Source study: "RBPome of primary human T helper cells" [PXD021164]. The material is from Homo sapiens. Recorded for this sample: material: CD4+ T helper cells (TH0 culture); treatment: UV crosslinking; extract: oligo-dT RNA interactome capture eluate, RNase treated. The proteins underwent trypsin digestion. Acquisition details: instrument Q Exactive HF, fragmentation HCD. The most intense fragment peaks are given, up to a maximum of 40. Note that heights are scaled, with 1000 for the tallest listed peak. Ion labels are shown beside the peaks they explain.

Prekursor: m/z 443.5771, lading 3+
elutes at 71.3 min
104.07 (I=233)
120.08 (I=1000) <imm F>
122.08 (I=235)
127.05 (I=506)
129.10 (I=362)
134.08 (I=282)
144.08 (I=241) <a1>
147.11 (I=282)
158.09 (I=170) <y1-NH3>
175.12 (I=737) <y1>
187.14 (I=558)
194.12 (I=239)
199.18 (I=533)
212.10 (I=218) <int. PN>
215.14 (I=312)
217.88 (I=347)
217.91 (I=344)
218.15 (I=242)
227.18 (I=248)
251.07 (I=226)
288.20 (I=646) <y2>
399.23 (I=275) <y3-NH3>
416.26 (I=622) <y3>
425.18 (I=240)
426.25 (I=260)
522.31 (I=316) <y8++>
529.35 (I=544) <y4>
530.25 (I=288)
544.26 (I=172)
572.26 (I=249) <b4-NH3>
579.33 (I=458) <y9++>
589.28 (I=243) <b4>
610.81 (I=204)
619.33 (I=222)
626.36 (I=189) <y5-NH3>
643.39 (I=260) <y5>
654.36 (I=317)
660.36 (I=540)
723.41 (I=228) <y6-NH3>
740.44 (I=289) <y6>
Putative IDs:
- [+57.0215]-NNRFPNLQLR | 90%
Mods: carbamidomethylation on the N-terminus
Precursor error: -1.1 ppm
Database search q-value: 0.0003
Protein: Pumilio homolog 2 (PUM2, Q8TB72)
Taxon: Homo sapiens
Residues whose order the peaks leave open: R3-F4